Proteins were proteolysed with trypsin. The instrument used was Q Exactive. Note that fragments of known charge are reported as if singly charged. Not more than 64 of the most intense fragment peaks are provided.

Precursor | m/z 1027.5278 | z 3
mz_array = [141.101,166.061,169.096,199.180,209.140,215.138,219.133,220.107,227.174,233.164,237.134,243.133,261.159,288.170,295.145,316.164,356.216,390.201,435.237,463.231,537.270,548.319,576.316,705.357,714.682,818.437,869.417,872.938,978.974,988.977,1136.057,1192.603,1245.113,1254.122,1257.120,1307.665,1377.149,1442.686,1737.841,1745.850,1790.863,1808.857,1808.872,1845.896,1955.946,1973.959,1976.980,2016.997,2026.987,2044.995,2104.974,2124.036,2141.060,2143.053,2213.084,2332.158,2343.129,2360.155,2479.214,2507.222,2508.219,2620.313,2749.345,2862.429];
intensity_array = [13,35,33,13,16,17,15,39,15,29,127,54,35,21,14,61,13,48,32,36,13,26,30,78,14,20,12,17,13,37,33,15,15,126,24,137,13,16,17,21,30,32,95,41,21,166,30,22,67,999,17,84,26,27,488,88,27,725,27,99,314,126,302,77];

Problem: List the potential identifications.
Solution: VHPTLGSGTAETRPPENTQAPAFFLELLS 99%

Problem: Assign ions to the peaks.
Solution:
m/z 141.101: int(AP-CO)
m/z 169.096: int(AP)
m/z 199.180: int(LL-CO)
m/z 209.140: a(2)
m/z 215.138: int(TL)
m/z 219.133: y(2)
m/z 227.174: int(LL)
m/z 233.164: int(FL-CO)
m/z 237.134: b(2)
m/z 243.133: int(LE)
m/z 261.159: int(FL)
m/z 295.145: int(FF)
m/z 316.164: int(PAF)
m/z 356.216: int(LEL)
m/z 390.201: int(FLE)
m/z 435.237: b(4)
m/z 463.231: int(PAFF)
m/z 537.270: int(FFLE)
m/z 548.319: b(5)
m/z 576.316: int(PAFFL)
m/z 705.357: int(PAFFLE)
m/z 872.938: b(17)²⁺
m/z 978.974: b(19)-NH3²⁺
m/z 1245.113: b(24)-H2O²⁺
m/z 1254.122: b(24)²⁺
m/z 1307.665: b(13)
m/z 1845.896: b(18)
m/z 1955.946: b(19)-H2O
m/z 1973.959: b(19)
m/z 2016.997: a(20)
m/z 2026.987: b(20)-H2O
m/z 2044.995: b(20)
m/z 2124.036: b(21)-H2O
m/z 2143.053: y(19)-NH3
m/z 2213.084: b(22)
m/z 2332.158: y(21)
m/z 2343.129: b(23)-NH3
m/z 2360.155: b(23)
m/z 2479.214: a(24)
m/z 2507.222: b(24)
m/z 2620.313: b(25)
m/z 2749.345: b(26)
m/z 2862.429: b(27)